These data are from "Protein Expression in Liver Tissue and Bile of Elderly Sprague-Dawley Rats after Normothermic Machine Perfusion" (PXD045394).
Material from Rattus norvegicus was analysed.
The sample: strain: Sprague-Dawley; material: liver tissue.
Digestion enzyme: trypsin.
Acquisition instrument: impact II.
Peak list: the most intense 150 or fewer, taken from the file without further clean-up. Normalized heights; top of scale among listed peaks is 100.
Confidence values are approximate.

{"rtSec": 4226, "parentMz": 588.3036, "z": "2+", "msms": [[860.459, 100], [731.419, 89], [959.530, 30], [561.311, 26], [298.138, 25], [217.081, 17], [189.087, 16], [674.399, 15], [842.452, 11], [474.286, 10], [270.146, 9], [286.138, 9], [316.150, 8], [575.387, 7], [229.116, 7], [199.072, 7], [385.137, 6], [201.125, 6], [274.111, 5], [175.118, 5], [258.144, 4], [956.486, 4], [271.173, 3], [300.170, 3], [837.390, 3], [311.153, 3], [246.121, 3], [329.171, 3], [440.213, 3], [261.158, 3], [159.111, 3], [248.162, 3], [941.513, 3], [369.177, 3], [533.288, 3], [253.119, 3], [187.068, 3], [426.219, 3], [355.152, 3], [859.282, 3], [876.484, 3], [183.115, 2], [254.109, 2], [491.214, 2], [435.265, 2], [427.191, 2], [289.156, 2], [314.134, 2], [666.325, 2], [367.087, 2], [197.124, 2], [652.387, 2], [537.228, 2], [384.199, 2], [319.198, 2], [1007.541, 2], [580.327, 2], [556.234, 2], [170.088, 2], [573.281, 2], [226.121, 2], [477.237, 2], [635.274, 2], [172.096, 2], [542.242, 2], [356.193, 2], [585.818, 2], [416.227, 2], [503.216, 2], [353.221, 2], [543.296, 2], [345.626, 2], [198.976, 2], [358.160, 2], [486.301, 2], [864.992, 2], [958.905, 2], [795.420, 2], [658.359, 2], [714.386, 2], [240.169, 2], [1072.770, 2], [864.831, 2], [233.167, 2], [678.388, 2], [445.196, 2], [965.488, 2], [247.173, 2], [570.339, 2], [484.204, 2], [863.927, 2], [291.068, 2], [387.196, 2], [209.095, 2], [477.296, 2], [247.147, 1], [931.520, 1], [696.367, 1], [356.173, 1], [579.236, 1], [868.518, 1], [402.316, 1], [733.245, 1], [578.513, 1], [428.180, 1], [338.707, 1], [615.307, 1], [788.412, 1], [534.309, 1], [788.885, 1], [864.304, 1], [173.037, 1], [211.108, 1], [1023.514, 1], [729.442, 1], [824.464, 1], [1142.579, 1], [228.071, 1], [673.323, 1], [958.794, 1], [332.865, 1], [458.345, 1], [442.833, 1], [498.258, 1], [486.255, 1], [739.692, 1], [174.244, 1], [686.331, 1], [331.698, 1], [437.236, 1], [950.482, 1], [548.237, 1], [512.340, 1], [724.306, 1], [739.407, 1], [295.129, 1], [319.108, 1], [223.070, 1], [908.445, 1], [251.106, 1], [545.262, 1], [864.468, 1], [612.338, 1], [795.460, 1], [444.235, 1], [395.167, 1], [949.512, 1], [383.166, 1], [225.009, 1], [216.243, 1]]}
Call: DTVEGLSWLR 0.99
Elemental formula: C52H82N14O17; Monoisotopic mass: 1174.5982 Da; Matched intensity: 62%; Cleavages seen: 7 of 9; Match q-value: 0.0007; Specificity: one end was not made by the enzyme
Ion assignments: y1 175.118, y3 474.286, y4 561.311, y5 674.399, y6 731.419, y7 860.459, y8 959.530, b2 217.081, b3 316.150, b4 445.196, b6 615.307, y2-NH3 271.173, y4-H2O 543.296, y6-NH3 714.386, y7-H2O 842.452, y8-H2O 941.513, b2-H2O 199.072, b3-H2O 298.138, b5-H2O 484.204, a2 189.087, internal VE-H2O 211.108, internal VE 229.116, internal GLS 258.144, internal VEG 286.138, internal WL 300.170